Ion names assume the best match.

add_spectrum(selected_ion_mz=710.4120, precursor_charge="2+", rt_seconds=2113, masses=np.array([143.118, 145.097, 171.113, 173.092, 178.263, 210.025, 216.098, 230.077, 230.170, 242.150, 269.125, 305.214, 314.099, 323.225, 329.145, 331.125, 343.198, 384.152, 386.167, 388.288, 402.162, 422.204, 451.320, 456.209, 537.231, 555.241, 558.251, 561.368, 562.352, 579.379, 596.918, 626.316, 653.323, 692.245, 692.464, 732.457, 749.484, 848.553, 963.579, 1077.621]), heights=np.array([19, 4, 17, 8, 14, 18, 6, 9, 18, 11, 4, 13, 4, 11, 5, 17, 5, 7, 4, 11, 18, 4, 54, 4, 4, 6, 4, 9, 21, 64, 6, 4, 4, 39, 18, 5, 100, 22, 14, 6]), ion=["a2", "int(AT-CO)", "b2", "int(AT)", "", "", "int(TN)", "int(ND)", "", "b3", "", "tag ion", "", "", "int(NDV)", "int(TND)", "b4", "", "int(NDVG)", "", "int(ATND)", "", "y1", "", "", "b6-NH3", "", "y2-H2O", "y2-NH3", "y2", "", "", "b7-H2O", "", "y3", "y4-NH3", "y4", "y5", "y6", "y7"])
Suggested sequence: GIATNDVGIQK[+304.2071] (99%)
PTMs: a TMTpro tag on K11 | Calculated monoisotopic mass: 1418.8054 Da | Share of listed intensity explained: 75% | Bonds covered: 9 of 10 | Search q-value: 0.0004 | From protein: Electron transfer flavoprotein-ubiquinone oxidoreductase, mitochondrial (Etfdh, Q921G7) | Organism: Mus musculus

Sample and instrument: The sample derives from Mus musculus. Sample details: material: heart. Digestion: trypsin. Mass spectrometer: Orbitrap Fusion Lumos. Fragmentation method: HCD.